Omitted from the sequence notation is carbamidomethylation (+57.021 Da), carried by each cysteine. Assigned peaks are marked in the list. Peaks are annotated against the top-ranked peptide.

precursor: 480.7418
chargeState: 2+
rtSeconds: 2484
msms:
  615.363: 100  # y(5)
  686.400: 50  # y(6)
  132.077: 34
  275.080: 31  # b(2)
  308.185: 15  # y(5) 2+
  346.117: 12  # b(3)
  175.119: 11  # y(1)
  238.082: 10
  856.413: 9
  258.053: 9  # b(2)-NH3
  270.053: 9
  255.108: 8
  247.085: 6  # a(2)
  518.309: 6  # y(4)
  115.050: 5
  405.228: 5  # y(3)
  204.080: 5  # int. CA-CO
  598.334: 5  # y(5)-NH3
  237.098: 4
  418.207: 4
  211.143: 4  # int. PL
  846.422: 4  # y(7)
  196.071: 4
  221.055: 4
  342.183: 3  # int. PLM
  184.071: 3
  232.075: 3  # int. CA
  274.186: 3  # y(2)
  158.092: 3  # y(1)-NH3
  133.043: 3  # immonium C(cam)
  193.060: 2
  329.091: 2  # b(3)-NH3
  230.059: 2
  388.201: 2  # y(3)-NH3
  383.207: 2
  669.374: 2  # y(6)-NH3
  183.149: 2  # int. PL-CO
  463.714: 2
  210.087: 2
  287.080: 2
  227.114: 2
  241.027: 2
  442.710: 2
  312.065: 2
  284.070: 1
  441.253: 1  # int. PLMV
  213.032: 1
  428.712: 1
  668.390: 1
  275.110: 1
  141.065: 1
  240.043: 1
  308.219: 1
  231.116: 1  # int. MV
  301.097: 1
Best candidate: NCAPLMVR
Confidence: secure, 99%
Modifications: only the fixed ones | Formula: C39H69N13O11S2 | Calculated mass: 959.4681 Da | Precursor error: +1.0 ppm | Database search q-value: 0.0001 | Neutral mass: 959.469 Da | Order not shown by the fragments: none

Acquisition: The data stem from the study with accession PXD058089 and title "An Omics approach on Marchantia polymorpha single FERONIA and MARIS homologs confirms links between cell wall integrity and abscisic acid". The sample was prepared from Marchantia polymorpha. Digestion: trypsin. These are HCD spectra acquired on Q Exactive Plus.